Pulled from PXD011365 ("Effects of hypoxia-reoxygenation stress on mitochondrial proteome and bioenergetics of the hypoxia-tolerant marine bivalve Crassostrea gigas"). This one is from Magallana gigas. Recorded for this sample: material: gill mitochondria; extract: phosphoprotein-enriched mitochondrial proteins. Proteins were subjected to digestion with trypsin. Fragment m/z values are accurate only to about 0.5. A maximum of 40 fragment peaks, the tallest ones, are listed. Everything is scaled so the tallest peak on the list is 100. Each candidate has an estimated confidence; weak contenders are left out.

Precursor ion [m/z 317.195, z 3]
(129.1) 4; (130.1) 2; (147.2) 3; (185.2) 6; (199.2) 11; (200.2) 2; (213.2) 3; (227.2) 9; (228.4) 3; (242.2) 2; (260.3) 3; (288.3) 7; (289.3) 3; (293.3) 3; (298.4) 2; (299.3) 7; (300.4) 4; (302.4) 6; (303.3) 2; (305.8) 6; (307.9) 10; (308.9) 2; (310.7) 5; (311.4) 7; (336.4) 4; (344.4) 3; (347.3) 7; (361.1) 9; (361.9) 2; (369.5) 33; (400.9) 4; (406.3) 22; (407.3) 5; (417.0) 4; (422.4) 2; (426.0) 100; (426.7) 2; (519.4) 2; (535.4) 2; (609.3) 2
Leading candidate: VLKDFSLK
Confidence in the match: confident, 99%
Next best: none found
Formula: C45H76N10O12
Calculated mass: 948.5644 Da
Order not shown by the fragments: D4-F5
Annotated peaks:
y1-H2O: 129.1
y1: 147.2
a2: 185.2
b2: 213.2
y2: 260.3
y3: 347.3
y6 2+: 369.5
y7 2+: 426.0
y5: 609.3